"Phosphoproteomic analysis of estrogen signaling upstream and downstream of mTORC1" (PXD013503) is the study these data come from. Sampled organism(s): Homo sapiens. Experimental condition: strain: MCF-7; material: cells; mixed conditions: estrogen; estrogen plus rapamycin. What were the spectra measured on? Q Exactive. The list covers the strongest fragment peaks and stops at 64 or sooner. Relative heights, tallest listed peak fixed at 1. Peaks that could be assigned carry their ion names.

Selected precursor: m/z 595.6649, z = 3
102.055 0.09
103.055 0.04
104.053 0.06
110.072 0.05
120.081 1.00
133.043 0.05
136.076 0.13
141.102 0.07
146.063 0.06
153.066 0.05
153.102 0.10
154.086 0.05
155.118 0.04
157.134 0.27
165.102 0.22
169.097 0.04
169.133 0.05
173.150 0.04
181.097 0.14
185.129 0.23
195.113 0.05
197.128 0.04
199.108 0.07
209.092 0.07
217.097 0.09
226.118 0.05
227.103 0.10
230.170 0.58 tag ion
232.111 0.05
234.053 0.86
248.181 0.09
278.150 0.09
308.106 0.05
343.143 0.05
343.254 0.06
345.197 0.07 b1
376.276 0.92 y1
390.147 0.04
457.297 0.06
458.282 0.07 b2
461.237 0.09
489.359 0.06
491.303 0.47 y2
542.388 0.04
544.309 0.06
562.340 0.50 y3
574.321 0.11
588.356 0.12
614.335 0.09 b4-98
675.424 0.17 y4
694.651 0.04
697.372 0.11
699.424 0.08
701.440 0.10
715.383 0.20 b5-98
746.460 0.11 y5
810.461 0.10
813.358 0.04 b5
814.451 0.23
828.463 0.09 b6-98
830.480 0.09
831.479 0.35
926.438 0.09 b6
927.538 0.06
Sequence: [TMT6plex]-DIS[Phospho]STLIALADK[TMT6plex], tentative, 55% or [TMT6plex]-DISS[Phospho]TLIALADK[TMT6plex], speculative, 35% or [TMT6plex]-DISST[Phospho]LIALADK[TMT6plex], speculative, 10%
Protein match: Metastasis-associated protein MTA1 (MTA1, Q13330) | Protein positions: 50-61 | Taxon: Homo sapiens | Measured neutral mass: 1783.973 Da